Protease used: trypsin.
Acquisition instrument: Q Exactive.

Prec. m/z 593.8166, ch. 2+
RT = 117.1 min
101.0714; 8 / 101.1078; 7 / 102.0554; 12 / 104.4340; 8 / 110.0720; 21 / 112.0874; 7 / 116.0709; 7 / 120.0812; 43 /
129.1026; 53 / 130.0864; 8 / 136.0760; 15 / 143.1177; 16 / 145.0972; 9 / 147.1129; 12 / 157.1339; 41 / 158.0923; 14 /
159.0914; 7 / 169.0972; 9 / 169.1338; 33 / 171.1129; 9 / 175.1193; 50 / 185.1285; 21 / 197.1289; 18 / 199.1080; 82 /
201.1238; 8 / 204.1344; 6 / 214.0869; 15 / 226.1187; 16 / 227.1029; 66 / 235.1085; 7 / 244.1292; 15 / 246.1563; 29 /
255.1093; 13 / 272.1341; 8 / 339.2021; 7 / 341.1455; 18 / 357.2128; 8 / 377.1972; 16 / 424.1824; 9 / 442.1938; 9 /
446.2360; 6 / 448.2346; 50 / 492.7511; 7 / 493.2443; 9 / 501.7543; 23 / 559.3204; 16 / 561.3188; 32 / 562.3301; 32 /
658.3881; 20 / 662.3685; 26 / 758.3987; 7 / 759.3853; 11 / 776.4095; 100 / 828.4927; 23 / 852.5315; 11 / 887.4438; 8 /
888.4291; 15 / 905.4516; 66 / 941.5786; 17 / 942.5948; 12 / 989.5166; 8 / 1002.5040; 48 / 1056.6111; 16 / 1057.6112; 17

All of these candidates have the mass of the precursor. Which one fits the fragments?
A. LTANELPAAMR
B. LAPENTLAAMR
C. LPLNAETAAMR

Answer: B

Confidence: confident, 99%
Peak annotations: immonium E 102.0554; immonium R-NH3 112.0874; a(2) 157.1339; y(1)-NH3 158.0923; int. AP 169.0972; y(1) 175.1193; b(2) 185.1285; int. PE-CO 199.1080; int. PE 227.1029; int. PEN 341.1455; y(3) 377.1972; int. PENT 442.1938; y(4) 448.2346; y(9)-H2O²⁺ 492.7511; y(9)-NH3²⁺ 493.2443; y(9)²⁺ 501.7543; y(5) 561.3188; y(6) 662.3685; y(7)-H2O 758.3987; y(7)-NH3 759.3853; y(7) 776.4095; y(8)-H2O 887.4438; y(8)-NH3 888.4291; y(8) 905.4516; y(9) 1002.5040
Likely also present: KDLGLVLAEAR [z=2] - b(2) 244.1292; y(2) 246.1563; b(3) 357.2128; y(4) 446.2360; y(5) 559.3204; y(6) 658.3881; y(8) 828.4927; y(9) 941.5786; y(10) 1056.6111